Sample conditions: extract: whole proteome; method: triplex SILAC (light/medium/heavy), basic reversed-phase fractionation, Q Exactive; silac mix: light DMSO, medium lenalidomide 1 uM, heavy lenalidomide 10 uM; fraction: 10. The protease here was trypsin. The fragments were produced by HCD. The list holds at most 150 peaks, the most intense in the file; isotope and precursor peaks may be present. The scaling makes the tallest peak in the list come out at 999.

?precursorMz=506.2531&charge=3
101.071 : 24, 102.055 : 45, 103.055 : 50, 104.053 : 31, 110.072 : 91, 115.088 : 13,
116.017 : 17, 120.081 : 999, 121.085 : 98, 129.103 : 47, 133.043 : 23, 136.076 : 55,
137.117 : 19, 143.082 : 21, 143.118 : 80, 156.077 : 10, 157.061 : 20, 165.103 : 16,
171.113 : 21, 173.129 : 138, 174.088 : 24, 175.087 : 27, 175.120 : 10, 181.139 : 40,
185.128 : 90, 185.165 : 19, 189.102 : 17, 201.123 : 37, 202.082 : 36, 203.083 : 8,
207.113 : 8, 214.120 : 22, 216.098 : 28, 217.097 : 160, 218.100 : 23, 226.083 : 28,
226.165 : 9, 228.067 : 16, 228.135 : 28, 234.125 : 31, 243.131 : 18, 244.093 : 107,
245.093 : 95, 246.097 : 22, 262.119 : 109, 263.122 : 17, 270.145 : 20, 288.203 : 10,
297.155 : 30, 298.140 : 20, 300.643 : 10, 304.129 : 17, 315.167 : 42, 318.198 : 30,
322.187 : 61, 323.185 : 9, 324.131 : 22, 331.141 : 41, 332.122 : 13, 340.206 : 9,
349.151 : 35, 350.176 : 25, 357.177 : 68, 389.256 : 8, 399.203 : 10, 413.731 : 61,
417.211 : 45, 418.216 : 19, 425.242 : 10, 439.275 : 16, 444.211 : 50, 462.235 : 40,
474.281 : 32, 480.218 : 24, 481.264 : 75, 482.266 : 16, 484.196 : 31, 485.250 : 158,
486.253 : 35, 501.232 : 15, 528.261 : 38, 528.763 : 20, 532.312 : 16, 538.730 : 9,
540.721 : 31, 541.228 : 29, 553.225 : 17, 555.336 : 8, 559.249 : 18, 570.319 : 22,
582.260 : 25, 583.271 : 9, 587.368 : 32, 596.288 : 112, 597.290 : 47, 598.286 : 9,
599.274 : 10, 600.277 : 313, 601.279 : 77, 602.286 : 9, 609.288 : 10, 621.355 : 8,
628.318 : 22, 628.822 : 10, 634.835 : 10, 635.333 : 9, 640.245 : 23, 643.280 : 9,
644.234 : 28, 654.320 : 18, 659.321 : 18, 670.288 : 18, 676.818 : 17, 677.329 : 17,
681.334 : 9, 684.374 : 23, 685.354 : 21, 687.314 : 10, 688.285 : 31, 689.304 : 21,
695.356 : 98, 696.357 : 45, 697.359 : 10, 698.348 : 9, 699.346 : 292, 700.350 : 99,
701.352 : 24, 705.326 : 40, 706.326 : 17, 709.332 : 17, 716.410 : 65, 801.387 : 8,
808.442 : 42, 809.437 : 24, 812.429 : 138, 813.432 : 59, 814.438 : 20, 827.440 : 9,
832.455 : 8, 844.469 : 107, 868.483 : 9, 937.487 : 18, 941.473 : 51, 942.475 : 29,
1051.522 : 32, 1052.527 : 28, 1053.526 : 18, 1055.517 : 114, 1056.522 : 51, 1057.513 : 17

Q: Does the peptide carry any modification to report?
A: None.

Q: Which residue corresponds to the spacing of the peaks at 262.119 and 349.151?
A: The residue matching the gap of 87.032 is serine (S), residue mass 87.032.

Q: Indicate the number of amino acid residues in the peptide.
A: The peptide has 12 residues.

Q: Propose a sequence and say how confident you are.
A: FNSLNELVDFYR
Est. probability: 98%

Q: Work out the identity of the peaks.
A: 102.055 -> immonium E | 120.081 -> immonium F | 121.085 -> immonium F isotope | 136.076 -> immonium Y | 173.129 -> SL-CO internal | 174.088 -> NS-CO internal | 175.120 -> y1 | 201.123 -> SL internal | 202.082 -> NS internal | 203.083 -> NS internal isotope | 216.098 -> NE-CO internal | 226.083 -> NE-H2O internal | 228.135 -> LN internal | 234.125 -> a2 | 243.131 -> y3++ | 244.093 -> NE internal | 245.093 -> b2-NH3 | 246.097 -> b2-NH3 isotope | 262.119 -> b2 | 263.122 -> b2 isotope | 297.155 -> NSL-H2O internal | 300.643 -> y4++ | 315.167 -> NSL internal | 331.141 -> b3-H2O | 332.122 -> b3-NH3 | 349.151 -> b3 | 350.176 -> y5++ | 357.177 -> LNE internal | 444.211 -> SLNE internal | 462.235 -> b4 | 485.250 -> y3 | 486.253 -> y3 isotope | 528.261 -> y8++ | 528.763 -> y8++ isotope | 559.249 -> b5-NH3 | 600.277 -> y4 | 601.279 -> y4 isotope | 602.286 -> y4 2nd isotope | 628.318 -> y10++ | 628.822 -> y10++ isotope | 677.329 -> a6 | 681.334 -> y5-H2O | 687.314 -> b6-H2O | 699.346 -> y5 | 700.350 -> y5 isotope | 701.352 -> y5 2nd isotope | 705.326 -> b6 | 706.326 -> b6 isotope | 812.429 -> y6 | 813.432 -> y6 isotope | 814.438 -> y6 2nd isotope | 941.473 -> y7 | 942.475 -> y7 isotope | 1055.517 -> y8 | 1056.522 -> y8 isotope

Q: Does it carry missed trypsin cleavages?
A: None were missed.

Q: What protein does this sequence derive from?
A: GRB2-related adapter protein (GRAP, Q13588), residues 125 to 136.

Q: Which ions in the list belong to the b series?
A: b2, b3, b4 and b6.

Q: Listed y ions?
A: y1, y3, y4, y5, y6, y7, y8 and y10.